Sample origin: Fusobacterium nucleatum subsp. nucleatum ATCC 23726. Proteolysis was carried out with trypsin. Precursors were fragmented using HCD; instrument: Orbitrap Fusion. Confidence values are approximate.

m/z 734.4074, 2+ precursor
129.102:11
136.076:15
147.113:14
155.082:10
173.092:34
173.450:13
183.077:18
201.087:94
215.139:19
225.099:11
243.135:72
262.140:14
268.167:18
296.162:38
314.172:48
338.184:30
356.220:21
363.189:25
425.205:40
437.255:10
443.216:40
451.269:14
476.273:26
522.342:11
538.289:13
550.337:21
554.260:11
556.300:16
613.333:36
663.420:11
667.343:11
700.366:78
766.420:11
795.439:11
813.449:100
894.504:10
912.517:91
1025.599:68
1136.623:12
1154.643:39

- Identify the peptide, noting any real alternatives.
  * EALELVISHLTDK 99%

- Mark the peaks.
  129.102 y1-H2O, 147.113 y1, 173.092 a2, 183.077 b2-H2O, 201.087 b2, 215.139 internal LT, 225.099 internal SH, 243.135 internal LE, 262.140 y2, 296.162 b3-H2O, 314.172 b3, 338.184 internal ISH, 356.220 internal LEL, 363.189 y3, 425.205 b4-H2O, 437.255 internal VISH, 443.216 b4, 451.269 internal ISHL, 476.273 y4, 538.289 b5-H2O, 556.300 b5, 613.333 y5, 700.366 y6, 795.439 y7-H2O, 813.449 y7, 894.504 y8-H2O, 912.517 y8, 1025.599 y9, 1154.643 y10

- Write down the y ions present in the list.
  y1, y2, y3, y4, y5, y6, y7, y8, y9 and y10.

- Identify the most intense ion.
  The ion at m/z 813.449 is y7, corresponding to the last 7 residues (ISHLTDK), charge 1+.